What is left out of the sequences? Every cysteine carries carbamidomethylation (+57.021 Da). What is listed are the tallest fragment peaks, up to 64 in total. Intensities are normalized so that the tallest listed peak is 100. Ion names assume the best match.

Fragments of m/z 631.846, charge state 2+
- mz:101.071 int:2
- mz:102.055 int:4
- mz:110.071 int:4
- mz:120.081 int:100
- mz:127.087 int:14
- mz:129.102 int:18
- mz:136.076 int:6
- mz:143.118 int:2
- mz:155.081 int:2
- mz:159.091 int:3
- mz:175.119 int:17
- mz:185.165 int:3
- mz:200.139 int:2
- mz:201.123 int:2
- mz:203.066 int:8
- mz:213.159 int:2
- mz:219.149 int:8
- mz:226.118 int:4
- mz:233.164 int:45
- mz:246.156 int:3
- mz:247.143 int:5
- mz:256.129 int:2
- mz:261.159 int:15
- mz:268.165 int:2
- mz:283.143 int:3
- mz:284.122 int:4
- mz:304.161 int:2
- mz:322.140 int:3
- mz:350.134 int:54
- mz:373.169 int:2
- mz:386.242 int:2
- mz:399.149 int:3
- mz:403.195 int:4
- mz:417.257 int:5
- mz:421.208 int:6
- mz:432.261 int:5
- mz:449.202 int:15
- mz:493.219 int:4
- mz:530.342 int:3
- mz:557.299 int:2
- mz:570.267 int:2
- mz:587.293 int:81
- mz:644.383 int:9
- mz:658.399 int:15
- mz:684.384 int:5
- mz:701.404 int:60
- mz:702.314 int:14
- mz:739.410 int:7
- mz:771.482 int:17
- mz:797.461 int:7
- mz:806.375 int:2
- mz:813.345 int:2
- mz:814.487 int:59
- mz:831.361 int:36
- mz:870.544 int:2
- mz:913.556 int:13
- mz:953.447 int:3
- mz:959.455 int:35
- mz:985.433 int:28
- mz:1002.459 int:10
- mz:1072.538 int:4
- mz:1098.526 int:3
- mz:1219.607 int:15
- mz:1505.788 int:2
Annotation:
ion	m/z
immonium F	120.081
y1	175.119
int VI-CO	185.165
b2	203.066
int VI	213.159
int FV-CO	219.149
y2	246.156
int FV	247.143
a3	322.140
b3	350.134
y3	417.257
a4	421.208
b4	449.202
y4	530.342
y5	644.383
y6-NH3	684.384
y6	701.404
y7-NH3	797.461
y7	814.487
y8	913.556
Sequences that fit:
- SDFVIGNIK(carb)AR (prob. 90%)
Chemical formula: C55H91N17O17
Monoisotopic mass: 1261.6779 Da
Explained intensity: 47%
Bonds covered: 9 of 10
Neutral mass: 1261.677 Da
Order not fixed by the main ion series: S1-D2

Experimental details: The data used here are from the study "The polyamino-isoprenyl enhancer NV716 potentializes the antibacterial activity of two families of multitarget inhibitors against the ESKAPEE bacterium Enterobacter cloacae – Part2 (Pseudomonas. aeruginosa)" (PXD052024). Derived from Pseudomonas aeruginosa BWHPSA046. Experimental condition: strain: PAO1; material: total cell lysate; extract: streptavidin enrichment of desthiobiotin-clicked proteins. Cleaved with trypsin. Source instrument: Q Exactive Plus. Peaks come from MaxQuant's processed lists, in which most multiply charged fragments are given as 1+.